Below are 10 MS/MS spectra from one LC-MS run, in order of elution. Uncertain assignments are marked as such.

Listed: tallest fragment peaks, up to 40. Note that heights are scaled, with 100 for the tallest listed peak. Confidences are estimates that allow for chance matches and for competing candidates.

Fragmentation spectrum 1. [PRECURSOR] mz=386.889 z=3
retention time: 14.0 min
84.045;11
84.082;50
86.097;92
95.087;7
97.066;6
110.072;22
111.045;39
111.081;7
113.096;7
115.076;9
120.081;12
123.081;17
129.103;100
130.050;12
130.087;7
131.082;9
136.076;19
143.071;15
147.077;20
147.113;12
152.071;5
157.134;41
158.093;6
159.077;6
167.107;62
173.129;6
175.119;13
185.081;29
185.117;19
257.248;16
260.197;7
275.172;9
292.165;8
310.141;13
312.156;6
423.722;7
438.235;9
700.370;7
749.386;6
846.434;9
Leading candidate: AIKPPDVYKQ
Confidence: 80%
Fragment assignments: immonium Q-NH3 = 84.045; immonium K-NH3 = 84.082; immonium L/I = 86.097; y1-NH3 = 130.050; immonium Y = 136.076; y1 = 147.077; a2 = 157.134; y2 = 275.172; internal PPD = 310.141; internal PDV = 312.156; y7^2+ = 423.722; y3 = 438.235; internal PPDVYK = 700.370; y6 = 749.386; y7 = 846.434

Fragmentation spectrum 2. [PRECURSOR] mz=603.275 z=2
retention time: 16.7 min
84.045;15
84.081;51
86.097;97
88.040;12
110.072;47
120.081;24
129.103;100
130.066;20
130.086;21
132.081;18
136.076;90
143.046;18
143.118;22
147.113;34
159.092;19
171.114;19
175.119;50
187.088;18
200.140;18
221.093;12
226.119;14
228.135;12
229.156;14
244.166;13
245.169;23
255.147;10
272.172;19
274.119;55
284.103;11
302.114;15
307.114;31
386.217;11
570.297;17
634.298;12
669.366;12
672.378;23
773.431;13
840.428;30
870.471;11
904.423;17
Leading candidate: DWGNVM[Oxidation]TNPR
Confidence: 90%
PTMs: oxidation on M6; Termini: one end was not made by the enzyme
Fragment assignments: a1 = 88.040; immonium W = 159.092; y1 = 175.119; y2-NH3 = 255.147; y2 = 272.172; a2 = 274.119; b2-H2O = 284.103; b2 = 302.114; y3 = 386.217; y5-CH4SO = 570.297; y5 = 634.298; y6-CH4SO = 669.366; y8-CH4SO = 840.428

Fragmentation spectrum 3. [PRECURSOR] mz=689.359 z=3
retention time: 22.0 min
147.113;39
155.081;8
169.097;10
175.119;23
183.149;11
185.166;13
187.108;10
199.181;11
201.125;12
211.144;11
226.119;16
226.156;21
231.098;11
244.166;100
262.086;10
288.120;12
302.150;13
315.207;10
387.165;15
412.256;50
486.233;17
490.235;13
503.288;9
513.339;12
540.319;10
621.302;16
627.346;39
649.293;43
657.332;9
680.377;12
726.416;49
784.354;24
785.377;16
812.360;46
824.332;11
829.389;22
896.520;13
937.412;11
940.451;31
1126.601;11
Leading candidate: [Formyl]-SRDVYYKTEGIVSGAPAPK
Confidence: 85%
PTMs: formylation on the N-terminus
Fragment assignments: y1 = 147.113; internal AP = 169.097; internal VS = 187.108; internal GAP = 226.119; y2-H2O = 226.156; internal TE = 231.098; y2 = 244.166; internal TEG = 288.120; y3 = 315.207; b3 = 387.165; y4 = 412.256; b4 = 486.233; y6 = 540.319; a5 = 621.302; y7 = 627.346; b5 = 649.293; y8 = 726.416; b6 = 812.360; y10 = 896.520; b7 = 940.451; y12 = 1126.601

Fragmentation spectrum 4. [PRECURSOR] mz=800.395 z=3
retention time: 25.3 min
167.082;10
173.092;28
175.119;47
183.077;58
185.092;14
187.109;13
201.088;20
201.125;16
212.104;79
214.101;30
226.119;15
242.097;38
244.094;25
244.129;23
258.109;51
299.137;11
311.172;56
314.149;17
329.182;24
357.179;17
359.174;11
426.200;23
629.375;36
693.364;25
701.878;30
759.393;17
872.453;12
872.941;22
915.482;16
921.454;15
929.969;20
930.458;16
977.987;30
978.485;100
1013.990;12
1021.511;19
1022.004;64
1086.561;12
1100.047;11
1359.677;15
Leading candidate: EAGVSPNFPDTSLSN[Ammonia-loss]RDVAGGGLR
Confidence: 25%
Competing matches: EAGVSPN[Ammonia-loss]FPDTSLSNRDVAGGGLR (5%)
The fragments leave the site open.
Fragment assignments under the best match: internal SP-H2O = 167.082; a2 = 173.092; y1 = 175.119; b2-H2O = 183.077; internal SP = 185.092; internal VS = 187.109; b2 = 201.088; internal SL = 201.125; internal PN = 212.104; internal GVS-H2O = 226.119; internal GVS = 244.129; b3 = 258.109; internal SPN = 299.137; a4 = 329.182; b4 = 357.179; internal PNF = 359.174; b5-H2O = 426.200; y7 = 629.375; y14^2+ = 693.364; y17^2+ = 872.941; y18-NH3^2+ = 921.454; y19^2+ = 978.485; y20^2+ = 1022.004; y22^2+ = 1100.047

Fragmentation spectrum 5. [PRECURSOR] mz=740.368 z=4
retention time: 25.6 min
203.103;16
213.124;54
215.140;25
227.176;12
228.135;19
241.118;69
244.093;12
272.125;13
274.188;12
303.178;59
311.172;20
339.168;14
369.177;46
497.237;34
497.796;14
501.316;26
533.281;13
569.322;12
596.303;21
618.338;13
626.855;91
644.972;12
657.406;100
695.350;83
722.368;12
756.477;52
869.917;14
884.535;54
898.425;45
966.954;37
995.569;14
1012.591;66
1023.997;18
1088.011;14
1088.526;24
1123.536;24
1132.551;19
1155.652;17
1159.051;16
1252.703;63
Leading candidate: LTEGGLAAAEIHGYADTRPVMANTTDAGR
Confidence: 90%
PTMs: none; Termini: one end was not made by the enzyme
Fragment assignments: b2 = 215.140; internal GGL = 228.135; internal EGG = 244.093; internal AAE = 272.125; y3 = 303.178; y18^3+ = 644.972; y13^2+ = 695.350; y16^2+ = 869.917; y17^2+ = 898.425; y18^2+ = 966.954; y20^2+ = 1088.011; y21^2+ = 1123.536; y11 = 1132.551; y22^2+ = 1159.051

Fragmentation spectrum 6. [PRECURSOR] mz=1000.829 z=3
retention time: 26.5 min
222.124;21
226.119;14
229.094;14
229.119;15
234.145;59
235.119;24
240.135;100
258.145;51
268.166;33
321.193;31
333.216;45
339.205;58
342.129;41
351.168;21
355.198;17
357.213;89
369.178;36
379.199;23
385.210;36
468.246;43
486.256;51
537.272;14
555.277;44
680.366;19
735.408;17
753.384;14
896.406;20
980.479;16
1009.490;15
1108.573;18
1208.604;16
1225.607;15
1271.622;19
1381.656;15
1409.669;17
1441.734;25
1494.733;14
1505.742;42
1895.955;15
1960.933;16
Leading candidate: EKVEPAVSEAPEDIPHYELADM[Oxidation]SIVSK via the M+1 peak
Confidence: 90%
PTMs: oxidation on M22
Fragment assignments: internal VE = 229.119; y2 = 234.145; b4-NH3^2+ = 235.119; b2-H2O = 240.135; b2 = 258.145; internal PAV = 268.166; y3 = 333.216; b3-H2O = 339.205; internal PED = 342.129; internal PAVS = 355.198; b3 = 357.213; b4-H2O = 468.246; b4 = 486.256; internal PAVSEA = 555.277; y6 = 680.366; b7-H2O = 735.408; y13^2+ = 753.384; y17^2+ = 980.479; y10 = 1108.573; y11 = 1271.622; b13 = 1381.656; y13-CH4SO = 1441.734; b14 = 1494.733; y13 = 1505.742; y17-CH4SO = 1895.955

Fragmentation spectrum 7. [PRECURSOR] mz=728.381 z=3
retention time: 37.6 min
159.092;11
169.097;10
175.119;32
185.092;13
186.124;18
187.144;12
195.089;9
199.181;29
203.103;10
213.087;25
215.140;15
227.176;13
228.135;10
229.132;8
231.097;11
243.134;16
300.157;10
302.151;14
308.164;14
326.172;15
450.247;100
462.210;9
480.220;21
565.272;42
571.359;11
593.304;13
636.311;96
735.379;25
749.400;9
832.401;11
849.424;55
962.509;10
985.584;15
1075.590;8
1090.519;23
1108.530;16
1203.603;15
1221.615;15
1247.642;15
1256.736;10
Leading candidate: ETLEGVGHLGDLINVADGFAR
Confidence: 99%
PTMs: none; Termini: one end was not made by the enzyme
Fragment assignments: y1 = 175.119; internal TL-CO = 187.144; internal GH = 195.089; internal LI-CO = 199.181; a2 = 203.103; b2-H2O = 213.087; internal TL = 215.140; internal LI = 227.176; internal IN = 228.135; y2-NH3 = 229.132; b2 = 231.097; internal LE = 243.134; internal LEG = 300.157; b3-H2O = 326.172; y4 = 450.247; y5 = 565.272; y6 = 636.311; y7 = 735.379; y14^2+ = 749.400; y8-NH3 = 832.401; y8 = 849.424; y9 = 962.509; y10 = 1075.590; b11-H2O = 1090.519; b11 = 1108.530; b12-H2O = 1203.603; b12 = 1221.615; y12 = 1247.642

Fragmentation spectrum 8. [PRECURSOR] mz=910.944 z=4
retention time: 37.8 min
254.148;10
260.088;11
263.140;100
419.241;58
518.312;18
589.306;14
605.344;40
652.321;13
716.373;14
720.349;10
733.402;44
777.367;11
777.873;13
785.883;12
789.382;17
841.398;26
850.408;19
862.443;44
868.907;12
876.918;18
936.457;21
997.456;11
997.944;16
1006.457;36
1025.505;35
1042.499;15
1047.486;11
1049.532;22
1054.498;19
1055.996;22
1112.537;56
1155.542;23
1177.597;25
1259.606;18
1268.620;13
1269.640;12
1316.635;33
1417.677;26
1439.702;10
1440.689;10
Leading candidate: INTHWHFLQFDNQASDGVITGFSYEQSVRPF
Confidence: 99%
PTMs: none; Termini: one end was not made by the enzyme
Fragment assignments: internal SDG = 260.088; y2 = 263.140; y3 = 419.241; y4 = 518.312; b9^2+ = 589.306; y5 = 605.344; b5 = 652.321; y6-NH3 = 716.373; b11^2+ = 720.349; y6 = 733.402; b12^2+ = 777.367; b12^2+ isotope = 777.873; b6 = 789.382; b13^2+ = 841.398; y7 = 862.443; b14^2+ = 876.918; b7 = 936.457; b17-H2O^2+ = 997.456; b17-NH3^2+ = 997.944; b17^2+ = 1006.457; y8 = 1025.505; b18-NH3^2+ = 1047.486; b8 = 1049.532; b18^2+ = 1055.996; y9 = 1112.537; b9 = 1177.597; y10 = 1259.606; y11 = 1316.635; y12 = 1417.677; b11 = 1439.702

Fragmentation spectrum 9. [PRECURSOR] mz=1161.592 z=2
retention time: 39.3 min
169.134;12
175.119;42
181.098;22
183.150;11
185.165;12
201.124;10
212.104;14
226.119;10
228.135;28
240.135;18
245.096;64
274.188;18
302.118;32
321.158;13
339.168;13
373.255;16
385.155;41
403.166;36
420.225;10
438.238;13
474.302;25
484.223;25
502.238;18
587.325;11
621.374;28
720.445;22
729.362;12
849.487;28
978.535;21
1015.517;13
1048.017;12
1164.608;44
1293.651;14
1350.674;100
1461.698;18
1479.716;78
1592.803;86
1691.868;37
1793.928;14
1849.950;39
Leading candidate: LNPM[Oxidation]GTVLEGEWEEVFTVVR via the M+1 peak
Confidence: 90%
PTMs: oxidation on M4
Fragment assignments: y1 = 175.119; internal TV = 201.124; internal NP = 212.104; b2 = 228.135; internal PM[Oxidation] = 245.096; y2 = 274.188; internal PM[Oxidation]G = 302.118; y3 = 373.255; internal PM[Oxidation]GT = 403.166; y4 = 474.302; internal PM[Oxidation]GTV = 502.238; y5 = 621.374; y6 = 720.445; b7 = 729.362; y7 = 849.487; y8 = 978.535; y9 = 1164.608; y10 = 1293.651; y11 = 1350.674; y12-H2O = 1461.698; y12 = 1479.716; y13 = 1592.803; y14 = 1691.868; y16 = 1849.950

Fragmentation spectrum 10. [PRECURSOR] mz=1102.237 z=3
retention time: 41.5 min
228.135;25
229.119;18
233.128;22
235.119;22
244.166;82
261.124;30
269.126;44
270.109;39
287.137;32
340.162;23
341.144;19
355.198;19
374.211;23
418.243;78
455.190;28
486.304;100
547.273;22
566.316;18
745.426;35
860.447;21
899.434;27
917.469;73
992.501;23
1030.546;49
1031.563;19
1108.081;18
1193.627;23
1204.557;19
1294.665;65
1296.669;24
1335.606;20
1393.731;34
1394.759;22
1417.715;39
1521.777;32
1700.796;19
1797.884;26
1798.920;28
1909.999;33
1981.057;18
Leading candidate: GQTVDIVAAAYPHALFQGAVTYIGDVLDAATR via the M+1 peak
Confidence: 70%
Competing matches: GQTVDIVAAAYPHALFQ[Deamidated]GAVTYIGDVLDAATR (15%)
Deamidation and a 13C precursor both add about 1 Da.
Fragment assignments under the best match: internal GAV = 228.135; internal DI = 229.119; internal YP-CO = 233.128; internal PH = 235.119; internal YP = 261.124; b3-H2O = 269.126; b3-NH3 = 270.109; b3 = 287.137; y4 = 418.243; y7 = 745.426; y8 = 860.447; y9 = 917.469; y10 = 1030.546; y21^2+ = 1108.081; y11 = 1193.627; y12 = 1294.665; y13 = 1393.731; y15 = 1521.777; y18 = 1909.999; y19 = 1981.057

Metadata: Sample species: Nitrospira moscoviensis. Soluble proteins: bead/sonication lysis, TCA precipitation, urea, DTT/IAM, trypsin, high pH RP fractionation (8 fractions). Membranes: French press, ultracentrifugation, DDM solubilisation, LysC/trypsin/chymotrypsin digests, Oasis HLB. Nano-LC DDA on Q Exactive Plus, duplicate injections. Conditions of this sample: strain: M-1; genome: NZ_CP011801.1; material: cells; medium: NOB mineral salts medium with nitrite; setting: membrane bioreactor, steady state; extract: membrane protein fraction (DDM solubilised). Peptides were produced with trypsin as the protease.